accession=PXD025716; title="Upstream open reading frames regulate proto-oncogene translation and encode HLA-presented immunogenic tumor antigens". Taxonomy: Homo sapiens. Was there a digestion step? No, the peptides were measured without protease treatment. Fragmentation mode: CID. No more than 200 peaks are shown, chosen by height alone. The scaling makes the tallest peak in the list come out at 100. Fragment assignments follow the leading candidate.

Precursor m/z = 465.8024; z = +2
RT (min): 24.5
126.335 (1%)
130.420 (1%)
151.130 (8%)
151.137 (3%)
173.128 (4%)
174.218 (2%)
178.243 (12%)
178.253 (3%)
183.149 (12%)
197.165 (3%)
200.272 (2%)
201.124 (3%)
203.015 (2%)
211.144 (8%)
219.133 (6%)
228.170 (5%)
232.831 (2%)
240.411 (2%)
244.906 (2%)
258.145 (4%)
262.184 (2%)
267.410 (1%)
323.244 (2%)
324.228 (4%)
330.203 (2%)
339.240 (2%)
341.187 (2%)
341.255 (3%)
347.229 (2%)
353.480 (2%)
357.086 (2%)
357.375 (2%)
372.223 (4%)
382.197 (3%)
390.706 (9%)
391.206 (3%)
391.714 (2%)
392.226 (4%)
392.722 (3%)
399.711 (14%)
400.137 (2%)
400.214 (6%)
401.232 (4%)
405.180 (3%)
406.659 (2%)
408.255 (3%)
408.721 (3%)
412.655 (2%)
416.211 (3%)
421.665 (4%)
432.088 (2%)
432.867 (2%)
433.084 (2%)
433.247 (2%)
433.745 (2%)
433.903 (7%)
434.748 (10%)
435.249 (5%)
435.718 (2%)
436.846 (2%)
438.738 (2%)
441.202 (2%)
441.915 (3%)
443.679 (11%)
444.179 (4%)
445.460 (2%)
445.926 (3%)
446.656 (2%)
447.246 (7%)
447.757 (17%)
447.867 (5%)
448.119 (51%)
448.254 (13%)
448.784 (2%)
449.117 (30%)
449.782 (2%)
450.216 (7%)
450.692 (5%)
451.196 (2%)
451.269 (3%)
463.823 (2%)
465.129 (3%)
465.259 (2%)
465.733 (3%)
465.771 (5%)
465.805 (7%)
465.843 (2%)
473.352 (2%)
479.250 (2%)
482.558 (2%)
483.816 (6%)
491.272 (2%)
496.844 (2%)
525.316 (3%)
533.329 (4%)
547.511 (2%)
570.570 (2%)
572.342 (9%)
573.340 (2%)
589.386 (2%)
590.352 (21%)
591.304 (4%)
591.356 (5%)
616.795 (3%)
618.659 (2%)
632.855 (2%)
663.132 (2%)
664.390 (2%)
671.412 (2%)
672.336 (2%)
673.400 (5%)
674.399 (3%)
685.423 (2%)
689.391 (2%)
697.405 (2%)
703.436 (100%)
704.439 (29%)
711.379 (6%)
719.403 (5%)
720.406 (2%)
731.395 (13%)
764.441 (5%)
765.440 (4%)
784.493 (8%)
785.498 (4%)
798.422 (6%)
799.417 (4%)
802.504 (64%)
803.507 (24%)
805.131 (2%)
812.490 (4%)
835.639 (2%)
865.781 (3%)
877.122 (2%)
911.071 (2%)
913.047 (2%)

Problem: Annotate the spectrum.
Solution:
b(2)-NH3 211.144
b(2) 228.170
int(LGS) 258.145
b(3)-H2O 323.244
b(3)-NH3 324.228
y(3)-NH3 330.203
b(3) 341.255
y(3) 347.229
prec++ 465.805
y(5) 533.329
y(6)-H2O 572.342
y(6)-H2O M+1 573.340
y(6) 590.352
y(6) M+1 591.356
b(7) 671.412
y(7)-H2O 685.423
y(7) 703.436
y(7) M+1 704.439
b(8) 784.493
b(8) M+1 785.498
y(8) 802.504
y(8) M+1 803.507

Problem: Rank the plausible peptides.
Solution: KVLGSVSLK
How sure: secure
Alternatives: none

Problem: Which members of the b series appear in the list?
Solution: b2, b3, b7 and b8.

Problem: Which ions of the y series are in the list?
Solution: y3, y5, y6, y7 and y8.

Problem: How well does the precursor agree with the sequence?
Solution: Taking 465.8028 as the calculated m/z, the error equals -0.8 ppm.

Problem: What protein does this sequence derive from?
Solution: Peroxisomal biogenesis factor 3 (PEX3, P56589), residues 189 to 197.